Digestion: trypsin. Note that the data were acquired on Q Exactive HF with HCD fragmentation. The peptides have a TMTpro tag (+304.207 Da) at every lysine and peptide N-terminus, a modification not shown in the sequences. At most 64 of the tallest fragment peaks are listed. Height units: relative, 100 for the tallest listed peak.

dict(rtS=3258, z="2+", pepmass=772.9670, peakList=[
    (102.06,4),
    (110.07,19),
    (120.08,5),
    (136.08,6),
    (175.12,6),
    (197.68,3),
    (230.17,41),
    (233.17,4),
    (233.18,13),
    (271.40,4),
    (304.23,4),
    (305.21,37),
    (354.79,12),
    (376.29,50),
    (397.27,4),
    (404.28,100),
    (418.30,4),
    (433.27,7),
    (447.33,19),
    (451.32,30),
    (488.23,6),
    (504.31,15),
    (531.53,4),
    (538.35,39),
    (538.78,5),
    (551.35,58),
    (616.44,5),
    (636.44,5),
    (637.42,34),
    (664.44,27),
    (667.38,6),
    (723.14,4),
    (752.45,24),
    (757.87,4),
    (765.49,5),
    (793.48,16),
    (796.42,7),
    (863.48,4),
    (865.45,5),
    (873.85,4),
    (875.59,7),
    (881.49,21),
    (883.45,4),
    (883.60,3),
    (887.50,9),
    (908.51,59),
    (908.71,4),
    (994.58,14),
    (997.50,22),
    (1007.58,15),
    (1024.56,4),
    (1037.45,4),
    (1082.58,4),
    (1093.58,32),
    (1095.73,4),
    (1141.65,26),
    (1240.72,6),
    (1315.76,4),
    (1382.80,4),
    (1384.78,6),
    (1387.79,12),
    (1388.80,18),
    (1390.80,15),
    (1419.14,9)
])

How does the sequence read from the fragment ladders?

Neutral mass 1543.919 Da (precursor m/z 772.9670, 2+).

From a start of water plus a proton (19.018), the y ions read from the C-terminal end:
y1 451.32: +432.30 = K(+304.21)
y2 538.35: +87.03 = S
y3 637.42: +99.07 = V
y4 752.45: +115.03 = D
y5 881.49: +129.04 = E
y6 994.58: +113.09 = L/I
y7 1141.65: +147.07 = F
Mass difference, last y ion to MH+: 403.28 = V with the terminal +304.21

For the b series, read from the N-terminus and start from a proton (1.007):
b1 404.28: +403.27 = V with the terminal +304.21
b2 551.35: +147.07 = F
b3 664.44: +113.09 = L/I
b4 793.48: +129.04 = E
b5 908.51: +115.03 = D
b6 1007.58: +99.07 = V
From the final b ion to the full peptide (MH+, water subtracted): 519.34 = maybe K(+304.21) + S; order not shown

Answer: the peptide is VFIEDVSK, with calculated mass 1543.911 Da. Caveat: nothing in these steps tells L from I.

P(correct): 0.99
Labelled peaks:
ion	m/z
immonium E	102.06
immonium F	120.08
intact tag	305.21
a(1)	376.29
b(1)	404.28
y(1)	451.32
y(2)	538.35
b(2)	551.35
a(3)	636.44
y(3)	637.42
b(3)	664.44
y(4)	752.45
a(4)	765.49
b(4)	793.48
y(5)-H2O	863.48
y(5)	881.49
b(5)	908.51
y(6)	994.58
b(6)	1007.58
y(7)	1141.65